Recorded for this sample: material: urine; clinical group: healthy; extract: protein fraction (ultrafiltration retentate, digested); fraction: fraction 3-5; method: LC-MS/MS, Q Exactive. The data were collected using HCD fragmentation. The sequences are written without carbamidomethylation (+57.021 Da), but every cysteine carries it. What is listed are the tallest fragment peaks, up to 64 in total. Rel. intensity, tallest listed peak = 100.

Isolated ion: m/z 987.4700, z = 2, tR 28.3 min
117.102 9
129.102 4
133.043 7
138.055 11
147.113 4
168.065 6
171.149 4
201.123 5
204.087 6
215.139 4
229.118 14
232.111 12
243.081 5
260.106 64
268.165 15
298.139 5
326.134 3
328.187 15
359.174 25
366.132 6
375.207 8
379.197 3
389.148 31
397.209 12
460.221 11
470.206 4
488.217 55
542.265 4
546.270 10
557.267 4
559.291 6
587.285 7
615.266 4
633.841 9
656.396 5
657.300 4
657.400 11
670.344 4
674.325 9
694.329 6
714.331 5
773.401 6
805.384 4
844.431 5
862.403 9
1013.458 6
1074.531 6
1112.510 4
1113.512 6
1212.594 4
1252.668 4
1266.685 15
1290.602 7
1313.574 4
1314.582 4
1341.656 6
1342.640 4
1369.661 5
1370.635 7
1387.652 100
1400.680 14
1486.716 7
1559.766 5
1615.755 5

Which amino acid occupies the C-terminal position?
Lysine (K)

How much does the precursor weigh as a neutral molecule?
1972.925 Da, i.e. (m/z − 1.00728) × 2.

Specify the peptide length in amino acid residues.
18 residues long.

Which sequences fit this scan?
#1 VCVEVPSETEAVQGNPMK: 0.99

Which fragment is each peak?
y13 1387.652
b2 260.106
b4 488.217
CVE internal 389.148
b3 359.174
VEV internal 328.187
VE internal 229.118
a2 232.111
a4 460.221
y5 546.270
y6 674.325
y3 375.207
y14 1486.716
Imm-C(cam) 133.043
y13-NH3 1370.635
b5 587.285
y12 1290.602
y13^2 694.329
a5 559.291
y10 1074.531
y7 773.401
y8 844.431
VE-CO internal 201.123
y15 1615.755
PSETEA internal 615.266
y1-H2O 129.102
y6-NH3 657.300
y1 147.113
b4-H2O 470.206

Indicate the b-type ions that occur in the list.
b2, b3, b4 and b5.

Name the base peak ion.
At m/z 1387.652: y13, corresponding to the last 13 residues (PSETEAVQGNPMK), charge 1+.

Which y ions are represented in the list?
y1, y3, y5, y6, y7, y8, y10, y12, y13, y14 and y15.

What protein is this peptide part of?
Sodium channel regulatory subunit beta-3 (SCN3B, Q9NY72), residues 25 to 42.